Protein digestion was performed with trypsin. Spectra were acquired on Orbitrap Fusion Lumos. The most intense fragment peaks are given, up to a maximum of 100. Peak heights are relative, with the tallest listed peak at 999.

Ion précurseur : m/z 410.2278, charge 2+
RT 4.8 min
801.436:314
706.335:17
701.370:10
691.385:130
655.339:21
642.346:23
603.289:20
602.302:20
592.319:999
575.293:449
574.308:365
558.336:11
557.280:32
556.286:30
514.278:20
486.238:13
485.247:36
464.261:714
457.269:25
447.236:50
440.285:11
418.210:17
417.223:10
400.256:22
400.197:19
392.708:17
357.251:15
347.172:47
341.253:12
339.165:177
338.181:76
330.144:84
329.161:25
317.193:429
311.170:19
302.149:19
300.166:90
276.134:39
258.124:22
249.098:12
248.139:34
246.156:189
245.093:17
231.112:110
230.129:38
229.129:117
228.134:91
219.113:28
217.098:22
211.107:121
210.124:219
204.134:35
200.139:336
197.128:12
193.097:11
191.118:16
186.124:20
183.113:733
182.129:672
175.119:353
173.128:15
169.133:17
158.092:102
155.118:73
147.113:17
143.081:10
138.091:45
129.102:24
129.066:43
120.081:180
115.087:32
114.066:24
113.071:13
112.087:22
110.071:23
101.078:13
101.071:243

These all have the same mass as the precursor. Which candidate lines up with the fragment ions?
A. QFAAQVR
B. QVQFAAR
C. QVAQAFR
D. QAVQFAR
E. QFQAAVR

The answer is B. b and y ion matches: 5 for A, 7 for B, 4 for C, 4 for D and 3 for E.

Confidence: 99%
Peak assignments: [(175.12, "y1+"), (246.16, "y2+"), (317.19, "y3+"), (464.26, "y4+"), (592.32, "y5+"), (691.39, "y6+"), (228.13, "b2+"), (158.09, "y1-NH3+"), (229.13, "y2-NH3+"), (300.17, "y3-NH3+"), (447.24, "y4-NH3+"), (575.29, "y5-NH3+"), (210.12, "b2-H2O+"), (211.11, "b2-NH3+"), (338.18, "b3-H2O+"), (339.17, "b3-NH3+"), (485.25, "b4-H2O+"), (486.24, "b4-NH3+"), (556.29, "b5-H2O+"), (101.07, "a1+"), (200.14, "a2+"), (115.09, "internal-AA-CO"), (143.08, "internal-AA"), (191.12, "internal-FA-CO"), (219.11, "internal-FA"), (248.14, "internal-QF-CO"), (276.13, "internal-QF"), (347.17, "internal-QFA"), (418.21, "internal-QFAA"), (112.09, "imm(R-NH3)"), (120.08, "imm(F)")]